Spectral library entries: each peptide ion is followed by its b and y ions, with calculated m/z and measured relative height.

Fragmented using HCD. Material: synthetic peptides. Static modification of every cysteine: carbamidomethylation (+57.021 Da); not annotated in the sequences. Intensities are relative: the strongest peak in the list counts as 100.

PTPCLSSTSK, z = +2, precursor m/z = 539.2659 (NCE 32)
147.113	5	y1
199.108	28	b2
234.145	3	y2
422.225	4	y4
440.216	100	y8^2
490.740	11	y9^2
509.257	10	y5
622.341	13	y6
782.371	20	y7
879.424	97	y8
980.472	9	y9

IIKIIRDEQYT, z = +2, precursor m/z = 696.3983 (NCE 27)
120.066	5	y1
227.175	22	b2
283.129	21	y2
355.270	9	b3
411.187	3	y3
468.354	19	b4
491.308	2	b8^2
540.230	1	y4
555.338	39	b9^2
581.438	4	b5
583.314	100	y9^2
636.869	51	b10^2
639.856	21	y10^2
737.540	5	b6
811.358	15	y6
852.567	6	b7
924.442	42	y7
981.609	9	b8
1037.526	51	y8
1109.668	26	b9
1165.621	54	y9
1272.731	3	b10
1278.705	3	y10

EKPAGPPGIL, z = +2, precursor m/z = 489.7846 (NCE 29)
132.102	100	y1
245.186	16	y2
258.145	7	b2
290.658	3	b6^2
302.207	1	y3
339.184	3	b7^2
355.198	2	b3
367.695	11	b8^2
399.260	14	y4
424.237	14	b9^2
426.235	9	b4
483.256	7	b5
496.313	25	y5
553.334	15	y6
580.309	4	b6
624.372	1	y7
677.362	1	b7
721.424	59	y8
734.383	73	b8
847.467	40	b9
849.519	1	y9

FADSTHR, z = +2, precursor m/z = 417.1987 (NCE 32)
175.119	68	y1
219.113	19	b2
250.632	5	y4^2
308.146	12	y5^2
312.178	11	y2
343.664	12	y6^2
413.226	10	y3
500.258	61	y4
615.284	100	y5
686.322	69	y6

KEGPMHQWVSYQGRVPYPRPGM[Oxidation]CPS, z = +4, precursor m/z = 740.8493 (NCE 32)
106.050	1	y1
203.103	96	y2
258.145	7	b2
315.166	3	b3
340.663	32	b6^2
363.133	13	y3
404.692	76	b7^2
459.202	3	y8^2
497.732	54	b8^2
543.260	20	b5
547.266	30	b9^2
562.272	6	b14^3
589.260	3	y10^2
590.782	8	b10^2
595.295	4	b15^3
627.646	3	b16^3
664.243	7	y6
672.314	4	b11^2
680.318	66	b6
714.351	4	b18^3
716.845	6	y12^2
745.356	13	y13^2
761.026	1	y19^3
766.385	4	b19^3
806.713	11	y20^3
808.377	28	b7
809.385	30	y14^2
842.904	3	b14^2
866.755	6	b22^3
882.744	6	y22^3
890.917	23	y15^2
892.438	6	b15^2
901.751	21	y23^3
920.098	11	b23^3
934.433	100	y16^2
944.765	15	y24^3
983.967	55	y17^2
994.456	7	b8
1077.006	44	y18^2
1141.036	17	y19^2
1177.513	10	y10
1209.565	4	y20^2
1276.581	3	y11

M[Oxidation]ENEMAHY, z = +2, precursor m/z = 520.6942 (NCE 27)
182.081	26	y1
277.085	42	b2
319.140	65	y2
382.655	4	y6^2
390.177	57	y3
391.128	13	b3
430.157	15	b7^2
447.177	2	y7^2
650.260	36	y5
722.248	12	b6
764.303	100	y6
859.307	2	b7
893.346	32	y7

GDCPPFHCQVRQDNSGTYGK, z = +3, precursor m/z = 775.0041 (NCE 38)
147.113	49	y1
173.056	35	b2
204.134	100	y2
333.086	68	b3
367.198	54	y3
430.139	4	b4
468.245	14	y4
525.267	13	y5
563.268	4	y10^2
612.299	17	y6
676.831	4	y12^2
726.342	29	y7
756.847	25	y13^2
811.319	4	b7
825.376	45	y14^2
841.369	9	y8
898.910	25	y15^2
928.384	4	b16^2
947.437	76	y16^2
969.427	7	y9
995.963	67	y17^2
1125.528	11	y10
1224.597	7	y11
1352.655	11	y12
1512.686	15	y13

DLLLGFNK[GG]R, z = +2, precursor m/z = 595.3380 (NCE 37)
175.119	8	y1
229.118	65	b2
339.688	1	y4^2
342.202	16	b3
417.257	3	y2
424.741	2	y6^2
531.300	8	y3
678.368	14	y4
735.390	100	y5
848.474	57	y6
961.558	13	y7

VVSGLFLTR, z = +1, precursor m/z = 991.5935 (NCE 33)
175.119	100	y1
199.144	12	b2
276.167	16	y2
343.198	24	b4
389.251	16	y3
456.282	41	b5
536.319	17	y4
603.350	45	b6
706.425	14	y6
716.434	13	b7
793.457	8	y7

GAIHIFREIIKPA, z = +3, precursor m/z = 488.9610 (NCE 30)
129.066	7	b2
187.108	100	y2
242.150	12	b3
315.203	7	y3
379.209	13	b4
398.235	4	b7^2
462.756	9	b8^2
487.295	11	y8^2
492.293	5	b5
543.837	26	y9^2
575.840	11	b10^2
612.367	34	y10^2
639.888	7	b11^2
668.909	7	y11^2
924.505	3	b8
973.583	3	y8
1150.673	12	b10

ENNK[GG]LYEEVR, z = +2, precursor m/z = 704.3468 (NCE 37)
175.119	20	y1
244.093	5	b2
274.187	38	y2
358.136	1	b3
403.230	19	y3
525.783	2	y7^2
532.273	29	y4
600.274	1	b4
695.336	100	y5
808.420	87	y6
1050.558	16	y7
1164.601	9	y8

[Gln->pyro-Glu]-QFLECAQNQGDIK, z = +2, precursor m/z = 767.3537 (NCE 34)
147.113	61	y1
259.108	6	b2
260.197	70	y2
372.192	100	b3
375.224	13	y3
432.245	51	y4
501.234	46	b4
517.240	10	y9^2
560.304	27	y5
674.347	78	y6
802.405	39	y7
873.442	79	y8
1033.473	62	y9
1162.516	18	y10